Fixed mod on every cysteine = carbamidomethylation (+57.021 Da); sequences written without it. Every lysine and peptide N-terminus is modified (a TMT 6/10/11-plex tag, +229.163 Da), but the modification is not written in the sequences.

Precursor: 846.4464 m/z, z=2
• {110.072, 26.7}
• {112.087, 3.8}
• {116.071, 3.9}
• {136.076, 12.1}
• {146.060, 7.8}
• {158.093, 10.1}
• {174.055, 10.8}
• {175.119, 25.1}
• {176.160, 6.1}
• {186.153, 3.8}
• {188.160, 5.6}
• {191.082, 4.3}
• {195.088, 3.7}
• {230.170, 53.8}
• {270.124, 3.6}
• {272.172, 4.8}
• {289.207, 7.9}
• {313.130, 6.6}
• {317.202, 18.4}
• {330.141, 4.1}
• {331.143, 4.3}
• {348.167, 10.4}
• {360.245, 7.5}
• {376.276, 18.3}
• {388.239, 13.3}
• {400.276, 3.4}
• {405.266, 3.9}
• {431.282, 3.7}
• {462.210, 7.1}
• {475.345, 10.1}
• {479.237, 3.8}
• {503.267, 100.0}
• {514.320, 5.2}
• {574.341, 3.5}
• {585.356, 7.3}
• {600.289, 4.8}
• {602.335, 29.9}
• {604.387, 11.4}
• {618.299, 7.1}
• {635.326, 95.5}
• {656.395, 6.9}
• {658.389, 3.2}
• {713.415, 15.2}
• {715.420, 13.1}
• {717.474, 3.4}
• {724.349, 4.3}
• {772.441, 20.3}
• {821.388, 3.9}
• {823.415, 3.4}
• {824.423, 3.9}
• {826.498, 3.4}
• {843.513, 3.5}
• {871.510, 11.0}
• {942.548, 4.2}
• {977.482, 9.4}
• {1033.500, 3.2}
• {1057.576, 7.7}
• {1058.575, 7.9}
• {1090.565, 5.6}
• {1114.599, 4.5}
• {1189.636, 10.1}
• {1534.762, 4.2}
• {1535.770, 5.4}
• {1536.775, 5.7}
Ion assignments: y1 175.119, y4 479.237, y6 635.326, y8 821.388, y10 977.482, y11 1090.565, y12 1189.636, b1 317.202, b2 388.239, b3 503.267, b4 602.335, b5 715.420, b6 772.441, b7 871.510, b8 942.548, b9 1057.576, b10 1114.599, y1-17 158.093, y2-17 348.167, y4-17 462.210, y6-17 618.299, a1 289.207, a2 360.245, a4 574.341, a7 843.513, immonium R-17 112.087, cleaved tag 230.170, b9 isotope 1058.575
Call: SADVLGVADGVGGW[Trp->Kynurenin]R
Est. probability: 90%
Monoisotopic mass: 1690.8841 Da
Mass error: -3.5 ppm
Intensity explained: 68%
Cleavages seen: 12 of 14
Species: Mus musculus
Precursor neutral mass: 1690.878 Da
Order not fixed by the main ion series: G12-W14

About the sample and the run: The sample under study is from Mus musculus. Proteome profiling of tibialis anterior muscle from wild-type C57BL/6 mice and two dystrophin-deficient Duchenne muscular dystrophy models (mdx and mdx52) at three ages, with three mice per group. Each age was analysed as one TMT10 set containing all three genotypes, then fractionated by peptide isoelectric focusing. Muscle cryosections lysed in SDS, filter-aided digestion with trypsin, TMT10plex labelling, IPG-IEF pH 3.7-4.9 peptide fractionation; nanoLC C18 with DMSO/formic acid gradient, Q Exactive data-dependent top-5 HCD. Sample conditions: strain: C57BL/6 background; material: tibialis anterior muscle; health: mixed: healthy and Duchenne muscular dystrophy models; time: 80 weeks of age; multiplexed genotypes: wild type, mdx, mdx52 (3 mice each); fraction: IEF fraction 22. The peptides come from proteins digested with trypsin. Fragmentation by HCD; spectra measured on Q Exactive.